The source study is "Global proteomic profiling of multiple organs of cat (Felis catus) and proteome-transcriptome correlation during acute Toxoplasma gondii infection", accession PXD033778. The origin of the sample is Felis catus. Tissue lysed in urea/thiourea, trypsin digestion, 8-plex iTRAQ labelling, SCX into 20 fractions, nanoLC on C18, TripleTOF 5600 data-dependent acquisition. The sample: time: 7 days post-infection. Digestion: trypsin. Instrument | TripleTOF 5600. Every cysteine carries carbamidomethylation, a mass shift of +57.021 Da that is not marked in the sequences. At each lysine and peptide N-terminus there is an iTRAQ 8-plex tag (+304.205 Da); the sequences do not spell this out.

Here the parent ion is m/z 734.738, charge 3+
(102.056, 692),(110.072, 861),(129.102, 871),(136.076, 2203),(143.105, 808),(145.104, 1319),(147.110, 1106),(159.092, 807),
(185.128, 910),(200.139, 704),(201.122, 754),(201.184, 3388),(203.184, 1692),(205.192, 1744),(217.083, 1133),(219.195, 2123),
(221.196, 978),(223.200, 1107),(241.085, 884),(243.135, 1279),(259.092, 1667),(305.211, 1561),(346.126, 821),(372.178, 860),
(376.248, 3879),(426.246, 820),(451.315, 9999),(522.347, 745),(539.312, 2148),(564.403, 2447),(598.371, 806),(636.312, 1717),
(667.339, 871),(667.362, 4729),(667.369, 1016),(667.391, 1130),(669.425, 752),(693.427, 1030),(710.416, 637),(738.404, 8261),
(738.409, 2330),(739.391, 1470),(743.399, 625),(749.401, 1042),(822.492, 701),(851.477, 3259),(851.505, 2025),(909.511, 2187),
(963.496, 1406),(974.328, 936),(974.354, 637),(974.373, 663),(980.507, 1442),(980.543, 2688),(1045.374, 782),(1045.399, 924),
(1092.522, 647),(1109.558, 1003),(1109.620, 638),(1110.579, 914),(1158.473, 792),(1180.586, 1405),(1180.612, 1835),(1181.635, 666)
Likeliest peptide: AYQALEEALSEEIK - secure, 99%
Modifications: only the fixed ones | Bonds covered: 12 of 13 | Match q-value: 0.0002 | Protein match: guanylate kinase (GUK1, A0ABI7ZRL9) | Order taken from the database: none
Fragment annotation: imm. E at 102.056 | imm. Y at 136.076 | tag ion at 305.211 | SEE internal at 346.126 | LEE internal at 372.178 | b1 at 376.248 | y1 at 451.315 | b2 at 539.312 | y2 at 564.403 | y9-H2O^2+ at 667.362 | b3 at 667.369 | a4 at 710.416 | b4 at 738.409 | y4 at 822.492 | b5 at 851.505 | y5 at 909.511 | b6-NH3 at 963.496 | b6 at 980.543 | b7 at 1109.558 | b8 at 1180.612